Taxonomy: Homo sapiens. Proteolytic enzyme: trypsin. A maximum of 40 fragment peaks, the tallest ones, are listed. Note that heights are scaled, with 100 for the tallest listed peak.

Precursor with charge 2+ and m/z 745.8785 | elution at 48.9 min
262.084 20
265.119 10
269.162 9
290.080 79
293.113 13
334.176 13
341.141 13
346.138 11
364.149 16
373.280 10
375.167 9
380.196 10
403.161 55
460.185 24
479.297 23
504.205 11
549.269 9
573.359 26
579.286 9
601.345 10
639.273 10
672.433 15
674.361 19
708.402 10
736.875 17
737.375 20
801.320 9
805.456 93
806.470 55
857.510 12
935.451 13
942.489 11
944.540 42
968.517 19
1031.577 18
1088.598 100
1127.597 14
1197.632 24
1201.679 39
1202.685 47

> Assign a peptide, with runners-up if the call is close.
C[+57.0215]EIGSSNAVEALIK
How sure: 99%

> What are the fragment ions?
373.28 y3; 573.36 y5; 672.43 y6; 857.51 y8; 944.54 y9; 1031.58 y10; 1088.60 y11; 1201.68 y12; 601.35 y12²⁺; 290.08 b2; 403.16 b3; 460.19 b4; 801.32 b8-H2O; 262.08 a2; 375.17 a3; 736.88 parent-H2O²⁺; 737.38 parent-NH3²⁺; 346.14 int(GSSN); 1202.69 y12 13C

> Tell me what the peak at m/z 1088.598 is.
The identity of the m/z 1088.598 peak is y11: the last 11 residues (GSSNAVEALIK), charge 1+.

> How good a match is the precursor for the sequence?
Taking 745.8796 as the calculated m/z, the error equals -1.5 ppm.